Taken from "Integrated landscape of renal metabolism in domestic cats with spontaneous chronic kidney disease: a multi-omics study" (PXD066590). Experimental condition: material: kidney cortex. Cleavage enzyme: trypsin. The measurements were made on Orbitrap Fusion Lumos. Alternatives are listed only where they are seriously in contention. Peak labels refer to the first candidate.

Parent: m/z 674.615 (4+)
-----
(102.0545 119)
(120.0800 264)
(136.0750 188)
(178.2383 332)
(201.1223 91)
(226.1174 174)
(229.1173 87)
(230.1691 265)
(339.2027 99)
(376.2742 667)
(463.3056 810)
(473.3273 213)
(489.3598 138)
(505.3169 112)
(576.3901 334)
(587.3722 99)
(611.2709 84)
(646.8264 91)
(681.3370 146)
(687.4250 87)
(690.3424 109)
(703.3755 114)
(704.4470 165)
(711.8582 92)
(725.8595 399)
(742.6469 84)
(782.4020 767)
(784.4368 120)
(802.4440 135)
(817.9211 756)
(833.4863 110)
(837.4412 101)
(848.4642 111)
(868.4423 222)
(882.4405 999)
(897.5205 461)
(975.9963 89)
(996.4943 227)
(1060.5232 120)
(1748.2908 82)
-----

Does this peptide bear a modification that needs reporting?
Yes, the peptide is modified: a TMT 6/10/11-plex tag on the N-terminus and a TMT 6/10/11-plex tag on K20.

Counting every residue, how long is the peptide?
20 residues long.

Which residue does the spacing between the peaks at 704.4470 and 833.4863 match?
The residue mass of glutamate (E) is 129.0426, which matches the gap of 129.0393.

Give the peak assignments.
ion	m/z
b14++	882.44
y2	463.31
b12++	782.40
b13++	817.92
y1	376.27
b11++	725.86
y3	576.39
tag ion	230.17
immonium F	120.08
b16++	996.49
y4	704.45
b10-H2O++	681.34
b17++	1060.52
immonium E	102.05
y5	833.49
b10++	690.34
b9++	646.83
LS internal	201.12
EV internal	229.12
y4-NH3	687.43

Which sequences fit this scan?
(tmt)-AMDFDRDVLSALAEVEQLSK(tmt) - high

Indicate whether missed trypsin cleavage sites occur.
1 in total, after R6.

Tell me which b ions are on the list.
b9, b10, b11, b12, b13, b14, b16 and b17.